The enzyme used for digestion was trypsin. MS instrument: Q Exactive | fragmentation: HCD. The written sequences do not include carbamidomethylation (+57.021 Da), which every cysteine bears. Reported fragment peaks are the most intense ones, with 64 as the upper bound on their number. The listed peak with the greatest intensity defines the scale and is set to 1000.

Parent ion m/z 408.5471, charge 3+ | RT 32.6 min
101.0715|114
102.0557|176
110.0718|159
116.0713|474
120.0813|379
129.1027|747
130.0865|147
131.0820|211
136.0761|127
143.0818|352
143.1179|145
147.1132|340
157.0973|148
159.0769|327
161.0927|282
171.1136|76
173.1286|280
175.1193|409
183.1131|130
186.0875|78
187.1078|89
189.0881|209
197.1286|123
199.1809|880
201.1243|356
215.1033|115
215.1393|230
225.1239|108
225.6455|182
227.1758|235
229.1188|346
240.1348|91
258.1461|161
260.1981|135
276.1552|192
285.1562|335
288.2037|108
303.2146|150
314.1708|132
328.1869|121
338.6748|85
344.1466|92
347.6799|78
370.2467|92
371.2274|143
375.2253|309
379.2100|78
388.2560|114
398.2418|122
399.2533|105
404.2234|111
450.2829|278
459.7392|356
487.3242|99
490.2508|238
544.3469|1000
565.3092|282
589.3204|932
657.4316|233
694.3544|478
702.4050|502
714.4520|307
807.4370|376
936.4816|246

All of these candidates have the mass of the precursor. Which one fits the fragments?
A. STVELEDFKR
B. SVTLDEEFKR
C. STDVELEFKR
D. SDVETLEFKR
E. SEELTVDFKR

The peptide is STVELEDFKR (A).

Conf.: 0.99
Annotated peaks: 102.0557 imm E, 120.0813 imm F, 161.0927 a2, 175.1193 y1, 189.0881 b2, 225.6455 y3^2+, 303.2146 y2, 338.6748 y5-H2O^2+, 347.6799 y5^2+, 404.2234 y6^2+, 450.2829 y3, 459.7392 y7-H2O^2+, 565.3092 y4, 694.3544 y5, 807.4370 y6, 936.4816 y7